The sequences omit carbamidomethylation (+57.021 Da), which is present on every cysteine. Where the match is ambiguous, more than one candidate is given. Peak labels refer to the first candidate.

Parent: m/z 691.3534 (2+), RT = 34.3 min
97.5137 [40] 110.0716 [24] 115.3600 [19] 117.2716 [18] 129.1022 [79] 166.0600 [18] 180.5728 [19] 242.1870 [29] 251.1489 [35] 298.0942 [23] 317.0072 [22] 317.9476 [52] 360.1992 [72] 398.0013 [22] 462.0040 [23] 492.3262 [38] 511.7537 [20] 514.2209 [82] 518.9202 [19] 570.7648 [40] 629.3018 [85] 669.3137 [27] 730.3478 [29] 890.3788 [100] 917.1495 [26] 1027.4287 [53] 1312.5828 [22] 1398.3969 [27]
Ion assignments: 890.3788 (y8) | 629.3018 (y6) | 514.2209 (y9^2+) | 360.1992 (y3) | 1027.4287 (y9) | 570.7648 (y10^2+) | 492.3262 (b4) | 251.1489 (int(LH)) | 242.1870 (b2) | 730.3478 (y7) | 110.0716 (imm H) | 298.0942 (int(HC)) | 511.7537 (b9^2+)
Peptide candidates: {"LKLHCTPGDGQR": "99%"}
Formula: C57H96N20O18S
Precursor error: -0.7 ppm
Backbone bonds with an ion: 6 of 11
Source protein: 2',5'-phosphodiesterase 12 (PDE12, Q6L8Q7)
Location: 246-257
Organism: Homo sapiens

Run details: Organisms in this study: Homo sapiens and Mus musculus. Protein digestion was performed with trypsin. MS instrument: Q Exactive.